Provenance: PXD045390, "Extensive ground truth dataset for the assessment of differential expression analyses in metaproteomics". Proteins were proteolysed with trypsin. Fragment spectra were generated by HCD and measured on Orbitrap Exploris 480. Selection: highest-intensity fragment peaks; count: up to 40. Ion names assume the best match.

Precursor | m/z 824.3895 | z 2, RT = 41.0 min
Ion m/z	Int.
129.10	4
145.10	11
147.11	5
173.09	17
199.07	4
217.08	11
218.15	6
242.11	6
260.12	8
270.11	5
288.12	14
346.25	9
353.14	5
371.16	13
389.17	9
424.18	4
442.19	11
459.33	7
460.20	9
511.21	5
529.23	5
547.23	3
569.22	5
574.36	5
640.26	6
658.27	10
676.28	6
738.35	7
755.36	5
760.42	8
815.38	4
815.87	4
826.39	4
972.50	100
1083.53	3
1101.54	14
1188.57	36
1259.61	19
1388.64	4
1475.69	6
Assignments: y1-H2O+ 129.10, a2+ 145.10, y1+ 147.11, b2+ 173.09, SE-H2O internal 199.07, SE internal 217.08, y2+ 218.15, b3-H2O+ 242.11, b3+ 260.12, ASE-H2O internal 270.11, ASE internal 288.12, y3+ 346.25, b4-H2O+ 371.16, b4+ 389.17, b5-H2O+ 442.19, y4+ 459.33, b5+ 460.20, b6-H2O+ 529.23, b6+ 547.23, y5+ 574.36, b7-H2O+ 658.27, b7+ 676.28, y14++ 738.35, y7+ 760.42, parent-H2O++ 815.38, parent-NH3++ 815.87, y9+ 972.50, y10-H2O+ 1083.53, y10+ 1101.54, y11+ 1188.57, y12+ 1259.61, y13+ 1388.64, y14+ 1475.69
Best hit: TASEASEPDADDIKAK (very high, 99%)
Elemental formula: C67H110N18O30
Cleavages seen: 12 of 15